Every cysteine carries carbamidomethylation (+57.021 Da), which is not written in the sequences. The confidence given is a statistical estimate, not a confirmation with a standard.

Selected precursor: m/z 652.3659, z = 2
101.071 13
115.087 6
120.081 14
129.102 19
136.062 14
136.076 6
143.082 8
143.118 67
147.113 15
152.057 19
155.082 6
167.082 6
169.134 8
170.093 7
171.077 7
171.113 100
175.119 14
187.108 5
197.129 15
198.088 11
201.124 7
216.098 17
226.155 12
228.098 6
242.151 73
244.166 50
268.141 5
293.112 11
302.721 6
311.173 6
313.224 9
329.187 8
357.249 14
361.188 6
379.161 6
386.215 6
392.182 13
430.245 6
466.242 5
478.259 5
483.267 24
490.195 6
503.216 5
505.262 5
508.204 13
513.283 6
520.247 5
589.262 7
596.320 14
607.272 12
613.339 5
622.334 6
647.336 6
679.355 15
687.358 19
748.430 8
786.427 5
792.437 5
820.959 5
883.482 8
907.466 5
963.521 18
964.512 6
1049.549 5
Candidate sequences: {"VAAVSQYEVLPK": 0.99}
Modifications: none | Chemical formula: C60H98N14O18 | Monoisotopic mass: 1302.7184 Da | Precursor mass error: -0.8 ppm | Matched intensity: 57% | Bond coverage: 7 of 11 | Species: Neurospora crassa | Cleavage: one end was not made by the enzyme
Marked peaks:
101.071 13 Imm-Q
115.087 6 int. AA-CO
120.081 14 n/a
129.102 19 y1-H2O
136.062 14 n/a
136.076 6 Imm-Y
143.082 8 int. AA
143.118 67 a2
147.113 15 y1
152.057 19 n/a
155.082 6 n/a
167.082 6 n/a
169.134 8 n/a
170.093 7 n/a
171.077 7 n/a
171.113 100 b2
175.119 14 n/a
187.108 5 int. VS
197.129 15 n/a
198.088 11 int. SQ-H2O
201.124 7 n/a
216.098 17 int. SQ
226.155 12 y2-H2O
228.098 6 n/a
242.151 73 b3
244.166 50 y2
268.141 5 n/a
293.112 11 int. YE
302.721 6 n/a
311.173 6 n/a
313.224 9 n/a
329.187 8 n/a
357.249 14 y3
361.188 6 n/a
379.161 6 int. SQY
386.215 6 n/a
392.182 13 int. YEV
430.245 6 n/a
466.242 5 n/a
478.259 5 n/a
483.267 24 n/a
490.195 6 n/a
503.216 5 n/a
505.262 5 n/a
508.204 13 int. SQYE
513.283 6 n/a
520.247 5 n/a
589.262 7 n/a
596.320 14 n/a
607.272 12 n/a
613.339 5 n/a
622.334 6 n/a
647.336 6 n/a
679.355 15 n/a
687.358 19 n/a
748.430 8 y6
786.427 5 n/a
792.437 5 n/a
820.959 5 n/a
883.482 8 n/a
907.466 5 n/a
963.521 18 y8
964.512 6 n/a
1049.549 5 n/a

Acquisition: Sample: Neurospora crassa. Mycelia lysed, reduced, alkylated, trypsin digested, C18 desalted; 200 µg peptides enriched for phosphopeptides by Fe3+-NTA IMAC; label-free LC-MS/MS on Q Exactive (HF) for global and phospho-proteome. Conditions of this sample: strain: FGSC 2489; genotype: wild type; medium: Vogel's salts, pre-grown on 2% sucrose; treatment: D-xylose; dose: 2 mM; time: 2 minute; extract: IMAC phosphopeptide enrichment. The peptides result from digestion with trypsin.